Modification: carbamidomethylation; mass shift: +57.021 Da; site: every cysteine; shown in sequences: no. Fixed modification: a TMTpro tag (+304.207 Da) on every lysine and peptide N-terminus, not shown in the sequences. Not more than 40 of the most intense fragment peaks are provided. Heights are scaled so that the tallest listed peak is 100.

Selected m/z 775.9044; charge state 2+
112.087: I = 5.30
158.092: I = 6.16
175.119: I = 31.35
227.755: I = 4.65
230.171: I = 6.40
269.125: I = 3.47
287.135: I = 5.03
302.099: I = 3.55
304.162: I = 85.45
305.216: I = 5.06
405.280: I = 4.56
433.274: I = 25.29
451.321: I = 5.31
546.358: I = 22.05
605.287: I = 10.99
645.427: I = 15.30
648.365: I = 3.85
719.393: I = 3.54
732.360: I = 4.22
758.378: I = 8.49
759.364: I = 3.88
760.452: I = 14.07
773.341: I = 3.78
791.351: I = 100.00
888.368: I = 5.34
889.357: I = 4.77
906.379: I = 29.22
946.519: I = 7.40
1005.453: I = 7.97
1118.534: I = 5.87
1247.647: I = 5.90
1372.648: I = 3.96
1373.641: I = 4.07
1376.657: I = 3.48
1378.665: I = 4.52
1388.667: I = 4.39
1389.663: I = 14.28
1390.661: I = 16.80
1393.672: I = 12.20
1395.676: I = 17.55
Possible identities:
1. QLVN[Deamidated]GEVSDER (very high, 99%)
Molecular formula: C58[13C]7H108N16[15N]2O25; Calculated mass: 1549.7909 Da; Cleavages seen: 7 of 10; Precursor neutral mass: 1549.794 Da
Explained peaks: 112.087 (immonium R-17) | 158.092 (y1-17) | 175.119 (y1) | 287.135 (y2-17) | 302.099 (int N[Deamidated]GE) | 304.162 (y2) | 305.216 (whole tag) | 405.280 (a1) | 433.274 (b1) | 546.358 (b2) | 605.287 (y5) | 645.427 (b3) | 760.452 (b4) | 773.341 (y7-18) | 791.351 (y7) | 888.368 (y8-18) | 889.357 (y8-17) | 906.379 (y8) | 946.519 (b6) | 1005.453 (y9) | 1118.534 (y10) | 1247.647 (b9)

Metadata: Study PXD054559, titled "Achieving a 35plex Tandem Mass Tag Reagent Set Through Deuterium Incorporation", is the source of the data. Biological source: Homo sapiens. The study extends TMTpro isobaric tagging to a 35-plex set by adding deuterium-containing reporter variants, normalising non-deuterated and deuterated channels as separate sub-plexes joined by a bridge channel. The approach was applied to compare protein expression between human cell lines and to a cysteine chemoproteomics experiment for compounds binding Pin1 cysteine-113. Sample conditions: material: cells. The proteins had been digested by trypsin. Ion dissociation was performed by HCD.